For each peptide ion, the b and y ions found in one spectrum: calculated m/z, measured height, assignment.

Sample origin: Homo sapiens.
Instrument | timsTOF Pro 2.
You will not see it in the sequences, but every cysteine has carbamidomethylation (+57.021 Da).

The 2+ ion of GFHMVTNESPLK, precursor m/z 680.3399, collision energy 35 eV
260.197	100	y2
342.156	80	b3
357.250	47	y3
444.282	61	y4
473.197	91	b4
572.265	29	b5
573.324	29	y5
673.313	56	b6
687.367	62	y6
788.415	28	y7
887.483	28	y8
916.398	25	b8
1018.524	12	y9
1155.583	26	y10

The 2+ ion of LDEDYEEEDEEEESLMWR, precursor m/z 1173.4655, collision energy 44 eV
229.118	100	b2
358.161	55	b3
361.198	67	y2
473.188	89	b4
492.239	100	y3
636.251	41	b5
692.355	61	y5
765.294	44	b6
821.397	33	y6
894.336	67	b7
950.440	16	y7
1452.595	19	y11

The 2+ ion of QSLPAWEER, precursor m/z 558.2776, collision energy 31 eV
216.098	12	b2
304.162	25	y2
329.182	9	b3
433.204	7	y3
619.283	13	y4
690.321	22	y5
787.373	100	y6
900.457	15	y7
987.489	9	y8